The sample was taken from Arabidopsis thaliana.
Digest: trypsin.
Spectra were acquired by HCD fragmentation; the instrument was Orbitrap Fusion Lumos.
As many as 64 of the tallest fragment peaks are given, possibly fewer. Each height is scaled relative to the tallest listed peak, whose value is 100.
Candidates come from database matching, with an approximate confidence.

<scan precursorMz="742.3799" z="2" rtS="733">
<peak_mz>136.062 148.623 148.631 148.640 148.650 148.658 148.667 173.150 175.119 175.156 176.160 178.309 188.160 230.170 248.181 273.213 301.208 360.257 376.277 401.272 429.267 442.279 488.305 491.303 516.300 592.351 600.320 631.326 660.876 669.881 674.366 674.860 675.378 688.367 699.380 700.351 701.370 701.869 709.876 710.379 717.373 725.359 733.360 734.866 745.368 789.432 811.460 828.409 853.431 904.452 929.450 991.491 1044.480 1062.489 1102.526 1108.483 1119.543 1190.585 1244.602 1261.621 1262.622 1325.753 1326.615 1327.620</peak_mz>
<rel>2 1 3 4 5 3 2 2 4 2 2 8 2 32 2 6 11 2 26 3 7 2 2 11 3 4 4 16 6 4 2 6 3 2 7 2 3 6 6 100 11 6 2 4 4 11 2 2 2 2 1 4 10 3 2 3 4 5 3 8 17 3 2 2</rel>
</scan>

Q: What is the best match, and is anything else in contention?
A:
- [TMT6plex]-AQSDNM[Oxidation]TDK[TMT6plex] | 0.99

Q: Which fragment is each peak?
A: parent-CH4SO(2+) 710.379; tag ion 230.170; y1 376.277; b4 631.326; a5 717.373; b1 301.208; y2 491.303; y5-CH4SO 789.432; b8-CH4SO 1044.480; b2 429.267; a1 273.213; y7-CH4SO 991.491; b5 745.368; y8-CH4SO 1119.543; y3 592.351; a2 401.272; b3 516.300; b8 1108.483; y5 853.431; b6-CH4SO 828.409; a3 488.305; b7-CH4SO 929.450

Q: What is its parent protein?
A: Aspartate aminotransferase, chloroplastic (ASP5, P46248), residues 409 to 417; it is shared, with other genes numbering 3.